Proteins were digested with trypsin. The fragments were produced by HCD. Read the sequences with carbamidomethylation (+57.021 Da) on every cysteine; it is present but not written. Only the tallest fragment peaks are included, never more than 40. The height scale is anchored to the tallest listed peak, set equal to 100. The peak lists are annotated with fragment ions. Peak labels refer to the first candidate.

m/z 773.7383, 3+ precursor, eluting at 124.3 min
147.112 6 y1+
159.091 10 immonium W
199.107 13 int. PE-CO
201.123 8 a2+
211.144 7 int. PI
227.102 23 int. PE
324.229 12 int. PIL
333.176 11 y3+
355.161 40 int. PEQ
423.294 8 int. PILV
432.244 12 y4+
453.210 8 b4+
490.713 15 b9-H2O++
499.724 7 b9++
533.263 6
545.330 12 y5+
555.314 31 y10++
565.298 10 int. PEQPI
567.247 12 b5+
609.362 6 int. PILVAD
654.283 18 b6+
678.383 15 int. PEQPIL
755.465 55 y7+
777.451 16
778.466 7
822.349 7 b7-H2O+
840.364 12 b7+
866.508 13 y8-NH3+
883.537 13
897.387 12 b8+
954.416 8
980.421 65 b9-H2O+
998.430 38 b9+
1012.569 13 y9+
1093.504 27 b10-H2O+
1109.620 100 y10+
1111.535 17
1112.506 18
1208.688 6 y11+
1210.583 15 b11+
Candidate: DLSHNSWGTIVPEQPILVADK
Confidence: 0.99
Elemental formula: C104H163N27O33
Theoretical neutral mass: 2318.1907 Da
Share of listed intensity explained: 88%
Bond coverage: 14 of 20
Taxon: Bdellovibrio bacteriovorus
Precursor neutral mass: 2318.193 Da
Order taken from the database: D1-H4, E13-Q14, P15-I16, A19-D20